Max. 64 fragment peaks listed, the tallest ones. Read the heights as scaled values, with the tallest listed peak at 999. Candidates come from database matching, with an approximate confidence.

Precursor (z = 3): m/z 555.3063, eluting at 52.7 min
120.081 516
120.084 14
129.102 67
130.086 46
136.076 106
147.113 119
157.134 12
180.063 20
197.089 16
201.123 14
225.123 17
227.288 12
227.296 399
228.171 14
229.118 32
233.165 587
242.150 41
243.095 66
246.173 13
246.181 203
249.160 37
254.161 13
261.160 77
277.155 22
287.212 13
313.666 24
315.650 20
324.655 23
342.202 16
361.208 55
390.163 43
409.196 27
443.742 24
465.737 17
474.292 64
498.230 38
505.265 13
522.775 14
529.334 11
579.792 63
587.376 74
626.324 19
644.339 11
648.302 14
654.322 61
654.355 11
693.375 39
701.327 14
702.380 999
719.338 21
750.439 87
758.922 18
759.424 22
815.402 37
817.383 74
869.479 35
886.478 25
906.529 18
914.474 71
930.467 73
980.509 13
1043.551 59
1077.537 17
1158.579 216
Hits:
#1 FIPREN(+0.98)GVYLIDVK (confidence 80%)
#2 FIPR(+0.98)ENGVYLIDVK (confidence 5%)
The peaks do not settle the modification site.
Protein match: Filamin-A (FLNA, P21333) | Organism: Homo sapiens
Assigned peaks, assuming the first: 120.081 = imm. F, 129.102 = y(1)-18, 130.086 = y(1)-17, 136.076 = imm. Y, 147.113 = y(1), 201.123 = int ID-28, 228.171 = y(2)-18, 229.118 = int ID, 233.165 = a(2), 246.181 = y(2), 249.160 = int YL-28, 254.161 = int PR, 261.160 = b(2), 277.155 = int YL, 313.666 = b(5)-17(2+), 342.202 = int LID, 361.208 = y(3), 474.292 = y(4), 498.230 = int PREN(+0.98), 505.265 = int YLID, 587.376 = y(5), 626.324 = b(5)-17, 654.322 = int PREN(+0.98)GV, 693.375 = y(12)-18(2+), 702.380 = y(12)(2+), 750.439 = y(6), 758.922 = y(13)(2+), 759.424 = y(13)(2+) iso1, 815.402 = b(7), 886.478 = a(8), 906.529 = y(8), 914.474 = b(8), 1077.537 = b(9)

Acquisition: The sample comes from Homo sapiens. Proteins were subjected to digestion with trypsin. Recorded with HCD fragmentation (instrument: Orbitrap Exploris 480).